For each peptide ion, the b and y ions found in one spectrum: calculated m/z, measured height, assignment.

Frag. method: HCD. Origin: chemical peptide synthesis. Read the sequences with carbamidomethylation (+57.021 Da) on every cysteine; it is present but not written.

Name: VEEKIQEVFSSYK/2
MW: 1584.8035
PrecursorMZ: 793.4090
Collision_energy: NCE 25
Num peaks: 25
147.113 9 y1
229.118 22 b2
310.176 9 y2
358.161 15 b3
397.208 9 y3
484.240 17 y4
486.256 15 b4
551.793 1 b9++
599.340 35 b5
614.832 32 y10++
631.309 24 y5
679.354 100 y11++
727.398 13 b6
730.377 16 y6
743.875 28 y12++
856.441 10 b7
859.420 23 y7
955.509 14 b8
987.478 66 y8
1100.562 62 y9
1102.578 7 b9
1189.610 5 b10
1228.657 12 y10
1276.642 5 b11
1357.700 15 y11

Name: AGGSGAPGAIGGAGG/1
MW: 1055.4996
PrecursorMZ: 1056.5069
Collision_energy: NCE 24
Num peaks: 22
186.087 1 b3
261.119 1 y4
318.141 1 y5
330.141 1 b5
401.178 4 b6
431.225 2 y6
498.231 2 b7
502.262 1 y7
555.252 2 b8
559.283 1 y8
626.289 15 b9
656.336 100 y9
727.373 4 y10
739.373 32 b10
784.395 3 y11
796.395 6 b11
853.416 5 b12
871.427 1 y12
924.453 15 b13
928.448 3 y13
981.475 4 b14
985.470 1 y14

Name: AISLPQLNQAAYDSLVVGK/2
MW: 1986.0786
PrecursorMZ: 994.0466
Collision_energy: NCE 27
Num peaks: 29
147.113 2 y1
185.128 8 b2
204.134 12 y2
272.160 23 b3
303.203 12 y3
385.245 3 b4
402.271 6 y4
515.355 2 y5
602.387 4 y6
610.356 3 b6
717.414 4 y7
723.440 3 b7
753.402 1 y14++
801.928 100 y15++
837.483 1 b8
858.470 13 y16++
880.477 6 y8
901.986 2 y17++
951.515 9 y9
965.541 2 b9
1022.552 9 y10
1036.579 1 b10
1107.616 1 b11
1150.610 7 y11
1264.653 14 y12
1377.737 8 y13
1505.796 3 y14
1585.822 3 b15
1602.849 37 y15

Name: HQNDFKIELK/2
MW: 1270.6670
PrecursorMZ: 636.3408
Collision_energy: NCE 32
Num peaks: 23
147.113 62 y1
260.197 96 y2
266.125 100 b2
380.168 8 b3
385.683 3 b6++
389.239 32 y3
389.247 32 y6++
442.225 20 b7++
495.195 55 b4
502.324 34 y4
506.746 40 b8++
563.288 26 b9++
567.811 17 y9++
630.419 14 y5
642.263 65 b5
770.358 37 b6
777.487 29 y6
883.442 19 b7
892.514 13 y7
1006.557 73 y8
1012.485 47 b8
1125.569 18 b9
1134.615 41 y9

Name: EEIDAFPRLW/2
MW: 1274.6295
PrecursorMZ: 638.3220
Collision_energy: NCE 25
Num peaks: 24
205.097 5 y1
259.092 43 b2
318.181 2 y2
359.705 1 y5++
372.177 6 b3
395.224 1 y6++
452.737 1 y7++
474.282 5 y3
479.735 1 b8++
487.203 4 b4
509.279 7 y8++
536.277 1 b9++
558.241 7 b5
571.335 100 y4
573.801 1 y9++
705.309 3 b6
718.404 45 y5
789.441 29 y6
802.362 1 b7
904.468 48 y7
958.463 1 b8
1017.552 21 y8
1071.547 2 b9
1146.594 1 y9

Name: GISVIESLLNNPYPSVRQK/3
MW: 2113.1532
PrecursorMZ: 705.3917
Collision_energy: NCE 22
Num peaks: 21
147.113 1 y1
171.113 23 b2
258.145 15 b3
357.213 17 b4
357.716 3 y6++
470.297 11 b5
487.775 4 y8++
544.796 5 y9++
599.340 4 b6
601.817 19 y10++
658.359 28 y11++
686.372 5 b7
714.426 8 y6
714.902 15 y12++
758.418 40 y13++
799.456 4 b8
822.939 85 y14++
879.481 100 y15++
929.015 19 y16++
972.531 77 y17++
974.542 1 y8

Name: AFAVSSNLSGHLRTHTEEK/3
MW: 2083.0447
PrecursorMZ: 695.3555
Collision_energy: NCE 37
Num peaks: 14
147.113 23 y1
219.113 100 b2
276.155 11 y2
290.150 57 b3
506.246 12 y4
643.305 9 y5
804.908 21 y14++
848.424 36 y15++
897.958 14 y16++
900.453 9 y7
933.477 23 y17++
1071.522 11 b11
1207.618 14 y10
1294.650 26 y11

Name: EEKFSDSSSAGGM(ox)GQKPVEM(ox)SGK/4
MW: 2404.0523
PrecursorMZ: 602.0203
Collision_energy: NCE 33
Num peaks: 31
147.113 4 y1
204.134 6 y2
259.092 2 b2
291.166 8 y3
382.186 6 y7++
412.177 1 b7++
427.537 2 y12+++
438.202 12 y4
446.234 3 y8++
446.544 2 y13+++
455.693 1 b8++
470.223 9 y14+++
534.256 2 b4
538.774 11 y10++
567.244 7 y5
612.292 9 y11++
621.288 2 b5
640.802 17 y12++
666.313 3 y6
669.313 100 y13++
704.832 47 y14++
736.315 4 b6
748.348 36 y15++
763.365 36 y7
791.864 9 y16++
823.347 4 b7
835.380 2 y17++
891.460 6 y8
910.379 3 b8
997.411 1 b9
1076.541 3 y10

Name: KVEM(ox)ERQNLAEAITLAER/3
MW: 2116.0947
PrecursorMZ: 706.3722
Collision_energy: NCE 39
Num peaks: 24
175.119 100 y1
228.171 11 b2
304.162 11 y2
357.213 6 b3
375.199 21 y3
395.200 2 b6++
488.283 24 y4
516.251 12 b8++
572.793 3 b9++
589.330 73 y5
608.311 6 b10++
672.832 10 b11++
702.414 31 y6
708.351 5 b12++
742.913 15 y13++
773.452 48 y7
807.434 11 y14++
902.494 46 y8
945.473 8 y16++
973.531 50 y9
995.007 5 y17++
1086.615 11 y10
1200.658 9 y11
1328.717 4 y12

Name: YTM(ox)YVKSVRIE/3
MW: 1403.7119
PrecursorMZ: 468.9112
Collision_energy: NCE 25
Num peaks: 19
148.060 1 y1
261.145 1 y2
265.118 6 b2
302.177 1 y5++
366.224 4 y6++
412.154 2 b3
415.758 2 y7++
417.246 2 y3
497.290 6 y8++
516.314 2 y4
570.808 46 y9++
572.795 1 b9++
575.217 3 b4
603.346 14 y5
621.332 100 y10++
674.285 1 b5
731.441 5 y6
830.509 1 y7
993.573 2 y8

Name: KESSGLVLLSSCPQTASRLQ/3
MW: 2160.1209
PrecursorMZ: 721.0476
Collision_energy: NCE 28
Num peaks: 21
147.076 87 y1
260.160 10 y2
407.737 11 b8++
450.749 92 y8++
464.279 10 b9++
503.294 16 y4
507.795 13 b10++
530.764 17 y9++
574.331 20 y5
602.314 12 b6
675.378 39 y6
701.383 45 b7
780.414 15 y14++
803.437 19 y7
814.467 41 b8
900.490 100 y8
927.551 30 b9
1101.615 10 b11
1147.552 14 y10
1234.584 11 y11
1261.646 15 b12

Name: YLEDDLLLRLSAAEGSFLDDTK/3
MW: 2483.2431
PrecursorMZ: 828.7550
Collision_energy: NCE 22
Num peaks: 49
147.113 3 y1
248.160 11 y2
277.155 60 b2
363.187 5 y3
406.197 14 b3
478.214 10 y4
506.235 2 y9++
521.224 5 b4
541.754 6 y10++
566.306 20 b9++
577.272 4 y11++
591.298 9 y5
622.848 14 b10++
636.251 4 b5
666.364 23 b11++
677.330 4 y13++
701.882 13 b12++
737.401 26 b13++
738.367 16 y6
749.335 7 b6
755.381 24 y14++
801.922 37 b14++
811.923 28 y15++
825.399 13 y7
830.433 10 b15++
862.419 7 b7
868.465 20 y16++
873.949 7 b16++
882.420 52 y8
925.007 12 y17++
947.483 4 b17++
975.503 6 b8
982.520 12 y18++
1004.025 5 b18++
1011.463 25 y9
1040.034 30 y19++
1061.539 3 b19++
1082.500 23 y10
1104.555 100 y20++
1119.052 3 b20++
1131.604 4 b9
1153.537 15 y11
1161.097 8 y21++
1240.569 8 y12
1244.688 3 b10
1331.721 3 b11
1353.653 4 y13
1402.758 3 b12
1473.795 2 b13